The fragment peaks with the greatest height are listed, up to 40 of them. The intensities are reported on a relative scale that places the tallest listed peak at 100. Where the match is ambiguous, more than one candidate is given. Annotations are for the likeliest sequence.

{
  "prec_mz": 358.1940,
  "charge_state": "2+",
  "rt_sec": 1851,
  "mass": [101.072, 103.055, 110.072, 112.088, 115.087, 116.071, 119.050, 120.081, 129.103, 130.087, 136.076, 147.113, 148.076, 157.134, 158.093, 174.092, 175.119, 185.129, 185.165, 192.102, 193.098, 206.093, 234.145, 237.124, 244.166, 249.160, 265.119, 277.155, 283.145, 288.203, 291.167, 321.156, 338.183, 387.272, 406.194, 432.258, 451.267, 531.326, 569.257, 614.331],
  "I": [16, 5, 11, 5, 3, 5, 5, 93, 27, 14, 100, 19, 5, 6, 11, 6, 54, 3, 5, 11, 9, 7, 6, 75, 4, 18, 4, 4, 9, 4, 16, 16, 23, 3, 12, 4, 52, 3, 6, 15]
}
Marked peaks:
- 110.072: imm(H)
- 129.103: y1-H2O
- 130.087: y1-NH3
- 147.113: y1
- 234.145: y2
- 291.167: y3
- 338.183: b3
- 614.331: y6
Top candidate: TVHSGSK
Chance of being right: 0.90
Competing matches: none found
Modified residues: none | Chemical formula: C29H50N10O11 | Error: +10.3 ppm | Share of listed intensity explained: 19% | Source protein: calcium/calmodulin-dependent protein kinase (CAMK1D, A0A9L0T8A9) | Position in protein: 439-445 | Species: Equus caballus | Observed mass: 714.373 Da | Cleavage: one end was not made by the enzyme

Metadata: The sample was obtained from Equus caballus. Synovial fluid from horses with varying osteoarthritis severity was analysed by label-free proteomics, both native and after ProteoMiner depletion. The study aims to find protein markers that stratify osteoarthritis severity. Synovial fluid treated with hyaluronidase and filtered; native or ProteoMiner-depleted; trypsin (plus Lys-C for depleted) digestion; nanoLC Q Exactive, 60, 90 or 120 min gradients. Recorded for this sample: material: synovial fluid; extract: ProteoMiner depleted. Proteolysis was carried out with trypsin. Instrument | Q Exactive.